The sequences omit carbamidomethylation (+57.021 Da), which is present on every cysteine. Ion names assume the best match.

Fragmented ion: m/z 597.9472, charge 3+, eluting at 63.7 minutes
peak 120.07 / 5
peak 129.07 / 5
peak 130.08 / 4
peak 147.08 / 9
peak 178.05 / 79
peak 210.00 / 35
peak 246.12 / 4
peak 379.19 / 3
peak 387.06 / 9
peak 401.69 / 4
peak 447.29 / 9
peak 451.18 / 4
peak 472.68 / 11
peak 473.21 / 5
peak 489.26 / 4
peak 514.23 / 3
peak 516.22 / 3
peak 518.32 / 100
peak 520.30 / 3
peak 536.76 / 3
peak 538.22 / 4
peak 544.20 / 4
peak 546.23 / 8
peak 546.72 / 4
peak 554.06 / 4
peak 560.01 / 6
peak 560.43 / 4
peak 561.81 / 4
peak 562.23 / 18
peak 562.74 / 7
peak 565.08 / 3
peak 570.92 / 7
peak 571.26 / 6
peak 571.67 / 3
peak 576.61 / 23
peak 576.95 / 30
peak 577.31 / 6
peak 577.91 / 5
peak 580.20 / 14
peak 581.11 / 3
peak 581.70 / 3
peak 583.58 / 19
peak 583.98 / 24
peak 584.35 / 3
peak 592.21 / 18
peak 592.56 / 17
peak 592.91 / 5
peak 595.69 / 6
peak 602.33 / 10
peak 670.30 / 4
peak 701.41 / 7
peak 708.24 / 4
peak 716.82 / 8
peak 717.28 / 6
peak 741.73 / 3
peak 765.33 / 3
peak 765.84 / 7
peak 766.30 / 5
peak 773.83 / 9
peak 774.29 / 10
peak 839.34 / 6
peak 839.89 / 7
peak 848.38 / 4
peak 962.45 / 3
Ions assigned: 120.07 imm. F; 129.07 y1-H2O; 147.08 y1; 246.12 y2; 489.26 y4; 546.23 b8++; 562.23 y9++; 592.21 precursor-H2O+++; 595.69 b9++; 602.33 y5; 670.30 b5; 701.41 y6; 716.82 b11++; 774.29 b12++; 839.34 y13++; 848.38 y7; 962.45 y8
Possible peptides:
1) [+43.0058]-AFDRHCNM[+15.9949]VLENVK 85%
Mods: carbamylation on the N-terminus and oxidation on M8; Calculated mass: 1790.8192 Da; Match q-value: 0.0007; Source protein: Small nuclear ribonucleoprotein Sm D2 (SNRPD2, P62316); Order not shown by the fragments: F2-H5

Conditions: Sample organism: Homo sapiens. The protease used was trypsin. The fragmentation method was HCD, and the measurements were made on Orbitrap Fusion Lumos. MS2 resolution: low (0.5 m/z tolerance).